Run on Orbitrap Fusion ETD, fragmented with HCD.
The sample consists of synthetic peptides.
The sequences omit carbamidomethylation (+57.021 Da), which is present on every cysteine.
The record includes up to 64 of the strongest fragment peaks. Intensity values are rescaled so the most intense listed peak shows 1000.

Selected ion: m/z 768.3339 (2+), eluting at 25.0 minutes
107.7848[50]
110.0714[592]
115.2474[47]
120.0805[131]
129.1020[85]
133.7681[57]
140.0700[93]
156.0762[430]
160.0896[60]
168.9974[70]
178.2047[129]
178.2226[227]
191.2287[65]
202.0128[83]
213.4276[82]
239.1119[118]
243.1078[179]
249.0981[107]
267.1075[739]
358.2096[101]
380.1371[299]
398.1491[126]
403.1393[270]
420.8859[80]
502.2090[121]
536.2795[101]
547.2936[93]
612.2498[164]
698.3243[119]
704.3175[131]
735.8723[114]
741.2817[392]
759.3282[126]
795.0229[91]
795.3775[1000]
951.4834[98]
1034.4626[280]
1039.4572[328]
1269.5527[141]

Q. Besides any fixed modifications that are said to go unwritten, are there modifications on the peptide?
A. Nope.

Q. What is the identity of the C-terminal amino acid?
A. Histidine (H)

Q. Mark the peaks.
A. 156.0762 y(1) | 243.1078 y(2) | 403.1393 y(3) | 502.2090 y(4) | 698.3243 y(6) | 795.3775 y(7) | 1039.4572 y(9) | 1269.5527 y(11) | 267.1075 b(2) | 398.1491 b(3) | 612.2498 b(5) | 741.2817 b(6) | 1034.4626 b(9) | 249.0981 b(2)-H2O | 380.1371 b(3)-H2O | 239.1119 a(2) | 759.3282 prec-H2O²⁺ | 110.0714 imm H

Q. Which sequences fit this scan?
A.
1) HEMVDEPPVVCSH: 99%

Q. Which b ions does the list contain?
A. b2, b3, b5, b6 and b9.

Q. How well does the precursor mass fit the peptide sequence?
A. From the calculated m/z, 768.3345, an error of -0.8 ppm follows.

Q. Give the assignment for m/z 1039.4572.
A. Identity of m/z 1039.4572: y(9) - the last 9 residues (DEPPVVCSH), charge 1+.